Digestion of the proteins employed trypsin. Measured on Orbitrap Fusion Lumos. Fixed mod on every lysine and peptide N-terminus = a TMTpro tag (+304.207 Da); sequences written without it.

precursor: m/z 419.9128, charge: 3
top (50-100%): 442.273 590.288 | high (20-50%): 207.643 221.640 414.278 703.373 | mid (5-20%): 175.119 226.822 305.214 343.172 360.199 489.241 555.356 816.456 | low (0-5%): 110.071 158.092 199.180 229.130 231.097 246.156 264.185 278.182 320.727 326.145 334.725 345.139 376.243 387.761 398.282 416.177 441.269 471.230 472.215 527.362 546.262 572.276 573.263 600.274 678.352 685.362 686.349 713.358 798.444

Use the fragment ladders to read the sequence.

Precursor at m/z 419.9128 and 3+, hence neutral mass 1256.717 Da.

Here is the y series, read from the C-terminus and starting from water plus a proton (19.018):
y1 175.119: +156.101 = R
y2 246.156: +71.037 = A
y3 360.199: +114.043 = N
y4 489.241: +129.042 = E
y5 590.288: +101.047 = T
y6 703.373: +113.085 = L/I
y7 816.456: +113.083 = L/I
End of the y ladder to MH+: 441.27 = H with the terminal +304.21

Here is the b series, read from the N-terminus and starting from a proton (1.007):
b1 442.273: +441.266 = H with the terminal +304.21
b2 555.356: +113.083 = L/I

The assignment is HILTENAR, and calculation gives its mass as 1256.716 Da. Note that the steps do not separate L from I.

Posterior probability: 0.99
Peak identities: 110.071 Imm-H, 158.092 y1-17, 175.119 y1, 221.640 b1^2, 229.130 y2-17, 231.097 internal TE, 246.156 y2, 278.182 b2^2, 305.214 whole tag, 334.725 b3^2, 343.172 y3-17, 345.139 internal TEN, 360.199 y3, 376.243 b4-18^2, 414.278 a1, 416.177 internal TENA, 442.273 b1, 471.230 y4-18, 472.215 y4-17, 489.241 y4, 527.362 a2, 555.356 b2, 572.276 y5-18, 573.263 y5-17, 590.288 y5, 685.362 y6-18, 686.349 y6-17, 703.373 y6, 798.444 y7-18, 816.456 y7